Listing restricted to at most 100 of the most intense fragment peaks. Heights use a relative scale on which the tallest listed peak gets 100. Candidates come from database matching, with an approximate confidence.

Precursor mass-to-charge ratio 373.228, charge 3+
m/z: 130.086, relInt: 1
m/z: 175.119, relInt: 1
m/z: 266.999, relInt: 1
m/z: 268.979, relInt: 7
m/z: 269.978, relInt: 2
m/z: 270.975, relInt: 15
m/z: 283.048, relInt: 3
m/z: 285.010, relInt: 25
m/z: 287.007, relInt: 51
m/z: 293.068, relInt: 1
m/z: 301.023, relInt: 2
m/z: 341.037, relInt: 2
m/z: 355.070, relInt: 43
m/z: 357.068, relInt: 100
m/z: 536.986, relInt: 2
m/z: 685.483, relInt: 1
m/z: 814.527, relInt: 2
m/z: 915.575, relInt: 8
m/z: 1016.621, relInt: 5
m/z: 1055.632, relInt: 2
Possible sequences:
  TTTEIIKRR: 0.90
Formula: C47H88N16O15
Share of listed intensity explained: 6%
Bond coverage: 5 of 8
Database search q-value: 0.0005
Protein match: Nucleosome-remodeling factor subunit BPTF (BPTF, Q12830)
Neutral mass: 1116.662 Da
Labelled peaks: {"175.12": "y1", "685.48": "y5", "814.53": "y6", "915.58": "y7", "1016.62": "y8"}

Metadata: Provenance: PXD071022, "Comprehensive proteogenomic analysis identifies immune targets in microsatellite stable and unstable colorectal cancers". The specimen is from Homo sapiens. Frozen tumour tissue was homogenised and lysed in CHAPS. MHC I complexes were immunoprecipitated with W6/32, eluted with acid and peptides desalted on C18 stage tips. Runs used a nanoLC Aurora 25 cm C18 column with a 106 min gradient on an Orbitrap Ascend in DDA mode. Sample details: material: primary tumor tissue (colon); clinical group: colorectal adenocarcinoma; extract: HLA class I peptides (W6/32 immunoprecipitation). Enzyme: none (no digestion step). These spectra were measured on Orbitrap Ascend.